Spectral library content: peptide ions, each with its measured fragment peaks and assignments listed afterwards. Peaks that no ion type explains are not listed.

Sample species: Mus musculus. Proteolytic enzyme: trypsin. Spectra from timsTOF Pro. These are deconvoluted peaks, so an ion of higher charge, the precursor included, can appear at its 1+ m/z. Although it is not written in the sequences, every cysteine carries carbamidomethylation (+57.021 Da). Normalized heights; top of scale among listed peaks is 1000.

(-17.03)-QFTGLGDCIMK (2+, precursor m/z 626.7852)
259.109 ... 23 [b2]
274.123 ... 16 [int CI]
276.063 ... 34 [int DC]
278.156 ... 25 [y2]
333.083 ... 50 [int GDC]
342.143 ... 143 [b3-18]
391.236 ... 46 [y3]
399.164 ... 124 [b4-18]
417.177 ... 141 [b4]
551.265 ... 36 [y4]
666.295 ... 35 [y5]
684.299 ... 33 [b7-18]
702.303 ... 25 [b7]
723.312 ... 1000 [y6]
836.394 ... 58 [y7]
893.413 ... 122 [y8]
958.394 ... 25 [b9-17]
994.473 ... 15 [y9]
ID confidence: 99%